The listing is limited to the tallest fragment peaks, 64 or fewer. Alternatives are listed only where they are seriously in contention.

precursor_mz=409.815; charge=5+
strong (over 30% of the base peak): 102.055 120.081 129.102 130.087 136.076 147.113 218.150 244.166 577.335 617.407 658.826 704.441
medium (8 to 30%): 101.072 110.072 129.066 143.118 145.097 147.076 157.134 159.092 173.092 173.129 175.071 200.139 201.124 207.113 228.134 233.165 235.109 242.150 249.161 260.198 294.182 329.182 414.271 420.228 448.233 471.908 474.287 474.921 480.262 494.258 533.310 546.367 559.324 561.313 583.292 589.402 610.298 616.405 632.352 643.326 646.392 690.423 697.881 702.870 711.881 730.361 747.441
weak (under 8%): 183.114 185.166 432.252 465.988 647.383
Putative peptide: AIRGFSPPHRICSFEEAK, 90%
Share of listed intensity explained: 41%
Protein match: Serine/threonine-protein phosphatase 2B catalytic subunit beta isoform (Ppp3cb, P48453)
Position in protein: 467-484
Measured neutral mass: 2044.039 Da
Labelled peaks: 102.055 [immonium E], 110.072 [immonium H], 120.081 [immonium F], 129.102 [y(1)-H2O], 130.087 [y(1)-NH3], 147.113 [y(1)], 157.134 [a(2)], 200.139 [y(2)-H2O], 201.124 [y(2)-NH3], 218.150 [y(2)], 329.182 [y(3)-H2O], 448.233 [internal-RGFS], 471.908 [y(12)^3], 474.921 [b(13)^3], 610.298 [y(10)^2], 632.352 [b(6)], 658.826 [y(11)^2], 702.870 [b(13)-H2O^2], 711.881 [b(13)^2]
Probable second peptide in the scan: AGLYGLPK/2 at m/z 409.74, with 129.066 [b(2)], 242.150 [b(3)], 244.166 [y(2)], 414.271 [y(4)], 577.335 [y(5)], 690.423 [y(6)], 747.441 [y(7)]

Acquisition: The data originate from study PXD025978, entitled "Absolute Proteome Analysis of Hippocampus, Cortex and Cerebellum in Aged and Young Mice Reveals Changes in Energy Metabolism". The sample was prepared from Mus musculus. Label-free total protein approach proteomics comparing young (1 month) and aged (22 month) mouse brains. Hippocampus, frontal cortex and cerebellum from five animals per age group were analysed to assess age-related changes in energy metabolism and neurotransmission proteins. Recorded for this sample: strain: C57BL/10J; extract: SDS lysate, MED FASP LysC and trypsin digest. Proteolytic enzyme: trypsin. Spectra from Q Exactive HF, fragmentation method HCD.